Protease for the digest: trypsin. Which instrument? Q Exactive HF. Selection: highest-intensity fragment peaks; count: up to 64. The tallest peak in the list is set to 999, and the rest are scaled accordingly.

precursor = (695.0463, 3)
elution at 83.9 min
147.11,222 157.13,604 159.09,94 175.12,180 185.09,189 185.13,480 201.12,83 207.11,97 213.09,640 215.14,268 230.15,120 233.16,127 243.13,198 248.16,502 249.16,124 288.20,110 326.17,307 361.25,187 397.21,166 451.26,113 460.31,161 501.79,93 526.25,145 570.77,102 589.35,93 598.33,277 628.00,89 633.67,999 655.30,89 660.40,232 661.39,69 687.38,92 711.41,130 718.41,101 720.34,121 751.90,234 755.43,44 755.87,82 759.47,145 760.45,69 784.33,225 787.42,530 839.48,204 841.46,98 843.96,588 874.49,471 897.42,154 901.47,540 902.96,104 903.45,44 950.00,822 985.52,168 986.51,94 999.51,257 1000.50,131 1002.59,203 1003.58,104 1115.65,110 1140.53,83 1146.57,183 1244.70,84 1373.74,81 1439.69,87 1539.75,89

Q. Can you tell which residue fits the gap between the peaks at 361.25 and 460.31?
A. Observed 99.06, residue mass 99.07, matched to valine (V).

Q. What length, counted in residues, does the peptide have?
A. Length: 19 residues.

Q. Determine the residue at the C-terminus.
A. K = lysine.

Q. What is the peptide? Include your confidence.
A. IAPDLAEEELKDVAEVITK
Chance of being right: 99%

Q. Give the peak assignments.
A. y1 (147.11), a2 (157.13), internal PD-CO (185.09), b2 (185.13), internal PD (213.09), internal IT (215.14), y2-H2O (230.15), internal EL (243.13), y2 (248.16), internal PDL (326.17), y3 (361.25), b4 (397.21), y4 (460.31), y9++ (501.79), internal PDLAE (526.25), y5 (589.35), y17+++ (633.67), internal PDLAEE (655.30), y6 (660.40), y12++ (687.38), y13++ (751.90), y7 (759.47), y14++ (787.42), y15++ (843.96), y8 (874.49), y16++ (901.47), y17++ (950.00), y18++ (985.52), y9 (1002.59), y10 (1115.65), y11 (1244.70), y12 (1373.74)